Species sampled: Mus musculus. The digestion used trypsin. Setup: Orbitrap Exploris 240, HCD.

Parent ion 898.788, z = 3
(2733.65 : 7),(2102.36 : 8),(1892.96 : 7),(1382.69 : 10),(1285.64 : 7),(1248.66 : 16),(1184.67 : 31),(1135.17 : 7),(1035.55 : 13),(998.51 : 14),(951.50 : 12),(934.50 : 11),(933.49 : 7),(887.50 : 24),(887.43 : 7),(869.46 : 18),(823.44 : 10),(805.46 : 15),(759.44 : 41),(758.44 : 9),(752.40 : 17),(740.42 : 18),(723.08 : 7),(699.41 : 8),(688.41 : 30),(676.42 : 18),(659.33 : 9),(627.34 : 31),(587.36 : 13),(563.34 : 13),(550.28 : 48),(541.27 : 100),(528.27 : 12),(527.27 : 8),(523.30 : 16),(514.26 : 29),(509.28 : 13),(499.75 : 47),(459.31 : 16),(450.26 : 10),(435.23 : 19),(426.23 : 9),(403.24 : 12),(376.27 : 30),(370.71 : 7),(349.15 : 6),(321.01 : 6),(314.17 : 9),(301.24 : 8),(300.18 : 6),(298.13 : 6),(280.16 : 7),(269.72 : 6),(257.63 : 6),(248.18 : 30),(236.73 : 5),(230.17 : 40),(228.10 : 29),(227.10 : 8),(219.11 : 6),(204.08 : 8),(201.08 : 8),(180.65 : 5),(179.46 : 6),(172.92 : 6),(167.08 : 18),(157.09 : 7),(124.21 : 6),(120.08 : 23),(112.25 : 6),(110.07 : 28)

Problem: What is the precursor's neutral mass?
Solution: (m/z − 1.00728) × 3 = 2693.342 Da.

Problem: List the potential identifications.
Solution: (tmt)-M(ox)HILEETFAEPSLQATQM(ox)K(tmt)
Confidence: 99%

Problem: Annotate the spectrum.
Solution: 541.27 (b7-H2O++); 550.28 (b7++); 499.75 (b6++); 759.44 (y5-CH4SO); 230.17 (tag ion); 627.34 (b3); 1184.67 (y9-CH4SO); 688.41 (y4-CH4SO); 376.27 (y1); 514.26 (b2); 110.07 (immonium H); 887.50 (y6-CH4SO); 120.08 (immonium F); 435.23 (b5++); 740.42 (b4); 676.42 (b4-CH4SO); 869.46 (b5); 752.40 (y4); 459.31 (y2-CH4SO); 523.30 (y2); 1248.66 (y9); 805.46 (b5-CH4SO); 998.51 (b6); 587.36 (y3-CH4SO); 563.34 (b3-CH4SO); 1035.55 (b7-CH4SO); 951.50 (y6); 934.50 (b6-CH4SO); 450.26 (b2-CH4SO); 1382.69 (b10-CH4SO); 823.44 (y5); 659.33 (b9++); 314.17 (b3++); 426.23 (b5-H2O++); 201.08 (int. AE); 227.10 (int. EP); 933.49 (y6-H2O); 370.71 (b4++); 257.63 (b2++); 298.13 (int. AEP); 219.11 (int. FA)

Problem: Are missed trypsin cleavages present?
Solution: No missed cleavages.

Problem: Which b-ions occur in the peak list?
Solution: b2, b3, b4, b5, b6, b7 and b9.